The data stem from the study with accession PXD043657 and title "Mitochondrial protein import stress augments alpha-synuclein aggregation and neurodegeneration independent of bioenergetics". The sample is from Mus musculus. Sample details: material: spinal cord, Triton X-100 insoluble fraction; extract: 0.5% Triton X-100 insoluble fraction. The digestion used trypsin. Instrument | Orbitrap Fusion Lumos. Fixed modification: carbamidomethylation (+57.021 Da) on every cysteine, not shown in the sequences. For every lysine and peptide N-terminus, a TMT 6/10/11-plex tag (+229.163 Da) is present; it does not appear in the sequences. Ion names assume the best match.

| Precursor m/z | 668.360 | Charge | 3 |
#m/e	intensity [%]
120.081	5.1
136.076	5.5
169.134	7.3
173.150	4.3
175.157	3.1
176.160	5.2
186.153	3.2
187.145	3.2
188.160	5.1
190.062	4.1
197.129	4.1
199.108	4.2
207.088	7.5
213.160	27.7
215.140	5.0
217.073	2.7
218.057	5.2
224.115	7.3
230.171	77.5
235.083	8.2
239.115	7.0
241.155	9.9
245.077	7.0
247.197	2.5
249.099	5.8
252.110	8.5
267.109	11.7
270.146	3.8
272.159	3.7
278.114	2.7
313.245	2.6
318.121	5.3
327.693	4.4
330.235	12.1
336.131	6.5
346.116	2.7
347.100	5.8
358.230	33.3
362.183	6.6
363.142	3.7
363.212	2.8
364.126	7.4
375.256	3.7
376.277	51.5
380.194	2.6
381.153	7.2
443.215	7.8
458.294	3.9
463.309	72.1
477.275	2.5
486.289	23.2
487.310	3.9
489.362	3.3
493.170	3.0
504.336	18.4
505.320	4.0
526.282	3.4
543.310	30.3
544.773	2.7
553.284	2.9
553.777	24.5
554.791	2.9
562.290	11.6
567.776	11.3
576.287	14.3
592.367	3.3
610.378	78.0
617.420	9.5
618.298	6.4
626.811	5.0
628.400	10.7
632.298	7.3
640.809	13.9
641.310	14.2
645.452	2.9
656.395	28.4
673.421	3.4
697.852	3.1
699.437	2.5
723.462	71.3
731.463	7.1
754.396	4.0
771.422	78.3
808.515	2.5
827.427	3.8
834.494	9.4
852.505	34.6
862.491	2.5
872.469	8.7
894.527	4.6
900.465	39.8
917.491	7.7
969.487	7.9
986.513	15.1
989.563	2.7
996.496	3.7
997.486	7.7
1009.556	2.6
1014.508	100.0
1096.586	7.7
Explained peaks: [(376.277, "y1"), (463.309, "y2"), (610.378, "y3"), (723.462, "y4"), (852.505, "y5"), (989.563, "y6"), (358.230, "b1"), (486.289, "b2"), (543.310, "b3"), (656.395, "b4"), (771.422, "b5"), (900.465, "b6"), (1014.508, "b7"), (576.287, "b8^2"), (640.809, "b9^2"), (592.367, "y3-18"), (834.494, "y5-18"), (526.282, "b3-17"), (754.396, "b5-17"), (996.496, "b7-18"), (997.486, "b7-17"), (567.776, "b8-17^2"), (632.298, "b9-17^2"), (330.235, "a1"), (458.294, "a2"), (628.400, "a4"), (872.469, "a6"), (986.513, "a7"), (224.115, "internal NH-28"), (239.115, "internal HE-28"), (245.077, "internal DE"), (249.099, "internal HE-18"), (252.110, "internal NH"), (267.109, "internal HE"), (362.183, "internal HEL-18"), (363.142, "internal ENH-18"), (380.194, "internal HEL"), (381.153, "internal ENH"), (120.081, "imm. F"), (230.171, "intact tag"), (641.310, "b9^2 M+1")]
Best candidate: QQGLDENHELFSK
Confidence in the match: 99%
Other contenders: nothing close
Intensity explained: 74%
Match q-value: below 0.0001
Neutral mass: 2002.058 Da